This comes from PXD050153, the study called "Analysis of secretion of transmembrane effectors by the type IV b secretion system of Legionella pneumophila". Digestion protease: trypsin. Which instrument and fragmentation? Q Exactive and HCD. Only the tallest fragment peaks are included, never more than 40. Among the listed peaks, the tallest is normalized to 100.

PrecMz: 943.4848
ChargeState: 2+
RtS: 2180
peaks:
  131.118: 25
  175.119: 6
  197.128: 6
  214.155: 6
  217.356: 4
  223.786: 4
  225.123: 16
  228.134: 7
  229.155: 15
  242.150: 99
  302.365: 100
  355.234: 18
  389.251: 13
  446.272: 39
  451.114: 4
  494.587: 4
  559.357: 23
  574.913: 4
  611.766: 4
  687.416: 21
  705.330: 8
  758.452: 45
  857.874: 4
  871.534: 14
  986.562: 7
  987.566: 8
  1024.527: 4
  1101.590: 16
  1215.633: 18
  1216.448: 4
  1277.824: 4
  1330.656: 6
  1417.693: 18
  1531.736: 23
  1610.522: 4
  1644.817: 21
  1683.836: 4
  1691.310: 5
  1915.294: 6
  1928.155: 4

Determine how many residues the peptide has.
Peptide length = 17 residues.

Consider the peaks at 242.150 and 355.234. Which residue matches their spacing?
The difference is 113.084, which corresponds to leucine or isoleucine (L/I), residue mass 113.084.

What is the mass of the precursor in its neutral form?
With 1.00728 as the proton mass, (m/z − 1.00728) × 2 = 1884.955 Da.

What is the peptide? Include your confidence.
  IQLNSDNDDIAQLGTLR | 99%

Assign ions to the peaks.
y1 = 175.119; y3 = 389.251; y4 = 446.272; y5 = 559.357; y6 = 687.416; y7 = 758.452; y8 = 871.534; y9 = 986.562; y10 = 1101.590; y11 = 1215.633; y12 = 1330.656; y13 = 1417.693; y14 = 1531.736; y15 = 1644.817; b2 = 242.150; b3 = 355.234; b2-NH3 = 225.123; a2 = 214.155; internal-LN = 228.134; y9 isotope = 987.566

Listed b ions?
b2 and b3.